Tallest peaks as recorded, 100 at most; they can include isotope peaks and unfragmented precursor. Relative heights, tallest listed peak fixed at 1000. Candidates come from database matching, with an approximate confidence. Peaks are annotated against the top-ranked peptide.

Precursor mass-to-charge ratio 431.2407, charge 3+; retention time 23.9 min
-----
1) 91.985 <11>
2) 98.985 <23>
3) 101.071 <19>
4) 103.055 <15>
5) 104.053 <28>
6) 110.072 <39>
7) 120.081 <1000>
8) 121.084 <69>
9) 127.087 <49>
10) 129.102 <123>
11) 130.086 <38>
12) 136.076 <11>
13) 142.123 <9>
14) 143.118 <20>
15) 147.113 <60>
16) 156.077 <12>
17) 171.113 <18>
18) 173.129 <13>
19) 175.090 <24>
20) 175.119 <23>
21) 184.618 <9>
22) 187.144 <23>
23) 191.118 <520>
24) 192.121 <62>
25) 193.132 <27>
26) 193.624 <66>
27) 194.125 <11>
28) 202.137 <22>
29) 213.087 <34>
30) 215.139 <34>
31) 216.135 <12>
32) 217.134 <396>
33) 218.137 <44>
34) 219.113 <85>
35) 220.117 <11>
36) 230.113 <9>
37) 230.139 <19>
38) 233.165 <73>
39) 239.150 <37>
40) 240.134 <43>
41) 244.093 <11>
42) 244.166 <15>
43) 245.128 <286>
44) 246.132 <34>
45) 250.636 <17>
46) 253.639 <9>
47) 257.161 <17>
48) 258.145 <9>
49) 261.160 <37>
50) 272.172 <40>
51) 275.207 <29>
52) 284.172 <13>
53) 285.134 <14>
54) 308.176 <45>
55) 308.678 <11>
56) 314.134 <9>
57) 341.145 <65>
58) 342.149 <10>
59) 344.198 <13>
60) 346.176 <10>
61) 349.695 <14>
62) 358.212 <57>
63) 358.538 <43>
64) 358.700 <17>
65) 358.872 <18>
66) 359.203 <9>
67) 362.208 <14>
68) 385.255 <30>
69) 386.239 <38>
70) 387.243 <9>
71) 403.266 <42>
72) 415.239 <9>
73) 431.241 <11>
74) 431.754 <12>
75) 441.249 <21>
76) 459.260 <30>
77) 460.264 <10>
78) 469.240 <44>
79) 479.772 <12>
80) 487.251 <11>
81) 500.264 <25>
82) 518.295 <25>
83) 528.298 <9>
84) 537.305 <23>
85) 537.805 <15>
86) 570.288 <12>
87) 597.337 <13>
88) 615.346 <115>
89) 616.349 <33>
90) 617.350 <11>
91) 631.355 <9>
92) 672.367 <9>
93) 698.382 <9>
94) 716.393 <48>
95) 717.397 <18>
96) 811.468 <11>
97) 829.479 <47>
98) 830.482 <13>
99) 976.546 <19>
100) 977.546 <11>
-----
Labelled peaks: y1 +K 147.113 | y2 +K 275.207 | y3 +Q 403.266 | y3^2+ 202.137 | y4 +D 518.295 | y5 +P 615.346 | y5^2+ 308.176 | y6 +T 716.393 | y6^2+ 358.700 | y7 +L 829.479 | y7^2+ 415.239 | y8 +F 976.546 | y9^2+ +P 537.305 | y9^3+ 358.538 | b2 +AF 219.113 | y1-18 129.102 | y1-17 130.086 | y3-18 385.255 | y3-17 386.239 | y3-17^2+ 193.624 | y5-18 597.337 | y6-18 698.382 | y6-18^2+ 349.695 | y7-18 811.468 | y8-18^2+ 479.772 | y9-18^2+ 528.298 | a2 191.118 | precursor^3+ 431.241 | int(LT-28) 187.144 | int(PD) 213.087 | int(LT) 215.139 | int(FP-28) 217.134 | int(FL-28) 233.165 | int(DQ) 244.093 | int(FP) 245.128 | int(QK) 257.161 | int(FL) 261.160 | int(TPD) 314.134 | int(PDQ) 341.145 | int(FLT-18) 344.198 | int(PFL) 358.212 | int(FLT) 362.208 | int(PFLT) 459.260 | int(PDQK) 469.240 | imm. Q 101.071 | imm. F 120.081 | imm. F 13C 121.084 | a2 13C 192.121 | y3-17^2+ 13C 194.125 | int(FP-28) 13C 218.137 | b2 13C 220.117 | int(FP) 13C 246.132 | y5^2+ 13C 308.678 | int(PDQ) 13C 342.149 | y9^3+ 13C 358.872 | y9^3+ 13C2 359.203 | y3-17 13C 387.243 | int(PFLT) 13C 460.264 | y9^2+ 13C 537.805 | y5 13C 616.349 | y5 13C2 617.350 | y6 13C 717.397 | y7 13C 830.482 | y8 13C 977.546
Possible peptides:
#1 AFPFLTPDQKK	firm
Calculated monoisotopic mass: 1290.6972 Da
Precursor error: +2.4 ppm
Bonds covered: 9 of 10
Measured neutral mass: 1290.700 Da

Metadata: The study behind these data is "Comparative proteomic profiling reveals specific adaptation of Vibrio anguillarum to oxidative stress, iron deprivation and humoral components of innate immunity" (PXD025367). Sample conditions: organism: Vibrio anguillarum. Digestion enzyme: trypsin. Which instrument and fragmentation? Q Exactive and HCD.